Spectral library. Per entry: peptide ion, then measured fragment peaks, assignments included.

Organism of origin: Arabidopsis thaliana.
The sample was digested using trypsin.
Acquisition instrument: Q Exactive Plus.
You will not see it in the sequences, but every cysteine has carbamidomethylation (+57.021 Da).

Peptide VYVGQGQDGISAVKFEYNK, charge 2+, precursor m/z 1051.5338
129.10 315 y(1)-H2O
130.09 67 y(1)-NH3
136.08 304 Imm-Y
138.05 36
147.11 153 y(1)
157.10 36 int. VG
174.12 39
175.12 90
186.09 105
199.18 39
204.09 75
226.12 36
235.14 634 a(2)
244.13 67 y(2)-NH3
261.15 329 y(2)
263.14 999 b(2)
278.11 84
285.15 121 int. VGQ
362.21 148 b(3)
377.18 35
419.22 39 b(4)
424.22 292 y(3)
425.21 39
436.25 61
448.22 69
469.17 40
470.23 33
486.20 81
547.29 62 b(5)
553.27 200 y(4)
575.28 77
585.26 72
683.32 33 y(5)-NH3
700.33 348 y(5)
811.39 39 y(6)-NH3
828.43 328 y(6)
847.38 74 b(8)
870.94 186 y(16)(2+)
871.42 96
913.43 35
920.47 126 y(17)(2+)
927.50 101 y(7)
928.49 79
998.55 114 y(8)
999.52 59
1017.48 66
1043.01 71 parent-NH3(2+)
1057.57 109
1085.56 369 y(9)
1086.58 181
1087.55 66
1252.73 202
1253.71 119
1255.68 298 y(11)
1256.65 187
1288.69 35
1370.71 164 y(12)
1372.67 61
1555.80 225 y(14)
1556.77 204
1679.80 38
1740.87 170 y(16)
1741.81 110
1742.85 69
Confidence: 99%

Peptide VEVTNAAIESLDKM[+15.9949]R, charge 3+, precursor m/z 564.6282
102.06 214 Imm-E
110.07 148
120.08 257
129.10 460
130.09 100
136.08 360
143.08 82
143.12 71
147.08 91
147.11 195
157.13 81
158.09 99 y(1)-NH3
169.13 177
173.13 149
175.12 492 y(1)
183.11 148
185.13 60
185.16 112
186.09 111
187.11 69
197.13 109
199.18 64
200.14 101
201.12 999 a(2)
215.14 96
216.10 171
228.13 91
229.12 907 b(2)
243.13 86
244.13 100
249.16 65
257.13 84
271.18 141
277.15 100
287.14 155 int. TNA
288.20 60
297.16 60
358.17 147 int. TNAA
375.11 88
386.20 73 int. VTNA
402.24 171
450.25 124 y(3)
457.24 69
515.26 146
515.77 68
547.33 96
575.30 67 y(10)(2+)
658.42 165
682.84 125 y(12)(2+)
700.38 93 y(13)-CH4SO(2+)
701.39 112 y(6)-CH4SO
718.30 73
732.39 147 y(13)(2+)
732.87 73
765.39 150 y(6)
782.29 87
830.44 162 y(7)-CH4SO
894.43 226 y(7)
932.47 137
943.51 99 y(8)-CH4SO
944.53 69
1007.52 146 y(8)
1014.56 110 y(9)-CH4SO
1078.56 111 y(9)
Confidence: 99%